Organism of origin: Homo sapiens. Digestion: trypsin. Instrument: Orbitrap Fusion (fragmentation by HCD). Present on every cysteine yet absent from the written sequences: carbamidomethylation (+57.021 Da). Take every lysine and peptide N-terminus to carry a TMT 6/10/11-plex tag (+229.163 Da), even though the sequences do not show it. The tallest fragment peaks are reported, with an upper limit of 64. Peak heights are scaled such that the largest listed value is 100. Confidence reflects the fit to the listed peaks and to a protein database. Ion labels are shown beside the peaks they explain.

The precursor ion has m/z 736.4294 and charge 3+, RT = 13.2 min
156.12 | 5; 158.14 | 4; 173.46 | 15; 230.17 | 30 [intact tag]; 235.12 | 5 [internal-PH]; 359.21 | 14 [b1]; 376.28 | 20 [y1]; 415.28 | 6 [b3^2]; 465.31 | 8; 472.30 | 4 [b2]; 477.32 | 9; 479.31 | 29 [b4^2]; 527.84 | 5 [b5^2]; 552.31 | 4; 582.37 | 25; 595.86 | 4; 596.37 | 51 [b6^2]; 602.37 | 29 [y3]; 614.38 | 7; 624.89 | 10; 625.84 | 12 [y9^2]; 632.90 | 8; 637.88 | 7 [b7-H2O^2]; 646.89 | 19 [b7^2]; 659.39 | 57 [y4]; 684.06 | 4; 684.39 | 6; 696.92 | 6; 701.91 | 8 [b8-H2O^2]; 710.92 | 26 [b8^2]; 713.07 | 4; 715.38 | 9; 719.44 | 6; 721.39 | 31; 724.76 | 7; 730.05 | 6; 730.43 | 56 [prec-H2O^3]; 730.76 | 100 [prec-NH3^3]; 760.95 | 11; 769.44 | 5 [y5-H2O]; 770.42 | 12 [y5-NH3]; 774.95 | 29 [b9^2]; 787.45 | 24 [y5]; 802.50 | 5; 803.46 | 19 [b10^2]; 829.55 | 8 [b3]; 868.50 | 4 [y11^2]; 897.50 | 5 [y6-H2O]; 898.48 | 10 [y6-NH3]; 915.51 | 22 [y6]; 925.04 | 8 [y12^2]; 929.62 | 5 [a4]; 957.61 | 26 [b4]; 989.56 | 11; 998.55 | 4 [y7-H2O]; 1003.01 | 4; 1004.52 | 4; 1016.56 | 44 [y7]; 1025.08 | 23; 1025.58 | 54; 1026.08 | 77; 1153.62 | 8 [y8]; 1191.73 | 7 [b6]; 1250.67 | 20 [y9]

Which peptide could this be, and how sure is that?
1) ELKQPHTQQGPEK: 99%

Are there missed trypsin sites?
Uncut after K3; total 1.

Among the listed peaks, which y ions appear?
y1, y3, y4, y5, y6, y7, y8, y9, y11 and y12.